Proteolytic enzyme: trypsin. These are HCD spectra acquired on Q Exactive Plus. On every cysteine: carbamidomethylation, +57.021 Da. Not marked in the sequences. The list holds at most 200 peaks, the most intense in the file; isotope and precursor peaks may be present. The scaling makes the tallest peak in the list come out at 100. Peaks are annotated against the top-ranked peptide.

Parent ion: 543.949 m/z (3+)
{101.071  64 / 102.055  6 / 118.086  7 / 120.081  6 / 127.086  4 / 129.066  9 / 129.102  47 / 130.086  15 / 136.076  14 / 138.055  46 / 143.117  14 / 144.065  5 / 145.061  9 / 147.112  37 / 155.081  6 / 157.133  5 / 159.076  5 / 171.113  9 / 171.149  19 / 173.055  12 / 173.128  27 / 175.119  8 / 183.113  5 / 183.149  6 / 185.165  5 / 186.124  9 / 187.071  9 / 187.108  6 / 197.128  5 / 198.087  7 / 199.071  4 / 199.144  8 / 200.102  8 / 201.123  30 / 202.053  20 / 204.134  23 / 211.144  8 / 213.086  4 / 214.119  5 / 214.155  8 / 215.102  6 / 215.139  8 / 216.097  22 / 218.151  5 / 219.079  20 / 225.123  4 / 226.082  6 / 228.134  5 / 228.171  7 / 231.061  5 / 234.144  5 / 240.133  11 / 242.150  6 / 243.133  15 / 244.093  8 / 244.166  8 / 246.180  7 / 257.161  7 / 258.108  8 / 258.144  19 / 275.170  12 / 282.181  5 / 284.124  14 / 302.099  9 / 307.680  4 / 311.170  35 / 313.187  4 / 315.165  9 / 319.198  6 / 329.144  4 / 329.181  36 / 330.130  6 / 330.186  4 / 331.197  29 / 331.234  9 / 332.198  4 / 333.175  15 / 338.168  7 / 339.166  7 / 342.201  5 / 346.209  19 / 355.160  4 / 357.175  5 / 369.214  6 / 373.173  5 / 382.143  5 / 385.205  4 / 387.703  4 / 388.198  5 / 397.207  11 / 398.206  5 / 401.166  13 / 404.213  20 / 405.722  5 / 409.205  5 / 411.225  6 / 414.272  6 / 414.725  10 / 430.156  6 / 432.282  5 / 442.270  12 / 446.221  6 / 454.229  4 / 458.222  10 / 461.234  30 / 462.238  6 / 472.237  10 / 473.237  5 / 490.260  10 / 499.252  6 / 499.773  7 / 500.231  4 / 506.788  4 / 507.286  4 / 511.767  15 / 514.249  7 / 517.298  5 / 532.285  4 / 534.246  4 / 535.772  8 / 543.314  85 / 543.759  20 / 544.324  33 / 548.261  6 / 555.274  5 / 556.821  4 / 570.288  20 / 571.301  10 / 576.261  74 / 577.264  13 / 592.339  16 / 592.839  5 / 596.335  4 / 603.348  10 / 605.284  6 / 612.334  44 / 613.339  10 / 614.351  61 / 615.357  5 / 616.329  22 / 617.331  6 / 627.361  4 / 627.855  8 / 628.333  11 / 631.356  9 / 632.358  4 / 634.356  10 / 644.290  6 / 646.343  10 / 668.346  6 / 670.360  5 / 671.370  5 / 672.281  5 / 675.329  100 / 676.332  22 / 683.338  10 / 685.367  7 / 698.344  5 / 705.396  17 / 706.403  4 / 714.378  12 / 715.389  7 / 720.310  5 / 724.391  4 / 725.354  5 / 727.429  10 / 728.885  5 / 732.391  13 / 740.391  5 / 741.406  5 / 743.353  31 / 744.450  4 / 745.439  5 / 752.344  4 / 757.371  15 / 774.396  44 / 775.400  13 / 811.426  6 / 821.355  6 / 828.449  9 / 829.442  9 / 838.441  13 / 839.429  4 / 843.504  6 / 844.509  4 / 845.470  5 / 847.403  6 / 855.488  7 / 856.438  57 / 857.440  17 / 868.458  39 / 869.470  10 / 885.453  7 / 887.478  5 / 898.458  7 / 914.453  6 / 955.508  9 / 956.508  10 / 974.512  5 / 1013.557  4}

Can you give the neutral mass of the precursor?
Computed: 1628.825 Da. Method: (m/z − 1.00728) × 3.

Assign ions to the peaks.
y1 +K 147.112 | y2 +Q 275.170 | y3 +A 346.209 | y4 +D 461.234 | y5 +D 576.261 | y6 +V 675.329 | y6^2 338.168 | y7 +V 774.396 | y7^2 387.703 | y8 +L 887.478 | b2 +VK 228.171 | b4 +ED 472.237 | b5 +V 571.301 | b7 +DG 743.353 | b8 +L 856.438 | b9 +V 955.508 | y1-H2O 129.102 | y1-NH3 130.086 | y2-H2O 257.161 | y2-NH3 258.144 | y3-NH3 329.181 | y7-NH3 757.371 | b2-NH3 211.144 | b4-H2O 454.229 | a5 543.314 | a8 828.449 | internal-DDA 302.099 | internal-DVD 330.130 | internal-KED-H2O 355.160 | internal-KED 373.173 | internal-VDGL 385.205 | internal-VDDA 401.166 | internal-DDAQ 430.156 | imm(Q) 101.071 | imm(E) 102.055 | y3-NH3+i 330.186 | y4+i 462.238 | b4+i 473.237 | y5+i 577.264 | y6+i 676.332 | y7+i 775.400 | b8+i 857.440 | b9+i 956.508

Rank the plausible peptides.
1. VKEDVDGLVVDDAQK [99%]

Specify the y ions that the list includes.
y1, y2, y3, y4, y5, y6, y7 and y8.

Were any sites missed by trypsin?
The number of missed sites is 1: after K2.

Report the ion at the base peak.
The peak at m/z 675.329 is the ion y6, which here means the last 6 residues (VDDAQK), charge 1+.